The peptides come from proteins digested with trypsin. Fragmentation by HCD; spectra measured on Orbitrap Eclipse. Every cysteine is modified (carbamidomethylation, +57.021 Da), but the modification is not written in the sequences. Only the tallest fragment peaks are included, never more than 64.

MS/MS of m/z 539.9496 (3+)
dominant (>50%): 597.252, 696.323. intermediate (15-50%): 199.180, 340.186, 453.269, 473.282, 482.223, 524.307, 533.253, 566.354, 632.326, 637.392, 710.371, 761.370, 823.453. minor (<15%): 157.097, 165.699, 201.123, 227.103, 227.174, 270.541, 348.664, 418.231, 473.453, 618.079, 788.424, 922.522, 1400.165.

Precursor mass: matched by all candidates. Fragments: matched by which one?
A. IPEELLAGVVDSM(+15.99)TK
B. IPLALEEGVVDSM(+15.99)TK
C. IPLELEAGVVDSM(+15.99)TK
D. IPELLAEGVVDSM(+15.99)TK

D: IPELLAEGVVDSM(+15.99)TK. b and y ions matched: 7 for A, 7 for B, 8 for C and 10 for D.

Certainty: 98%
Matched peaks: {"y6+": 696.323, "y5+": 597.252, "b8+": 823.453, "y6-CH4SO+": 632.326, "y4+": 482.223, "y5-CH4SO+": 533.253, "b6+": 637.392, "b3+": 340.186, "b4+": 453.269, "b5+": 566.354, "int. LL-CO": 199.180, "int. PELLA": 524.307, "int. PE": 227.103, "int. GV": 157.097, "y4-CH4SO+": 418.231, "b9+": 922.522, "y6++": 348.664, "int. LL": 227.174}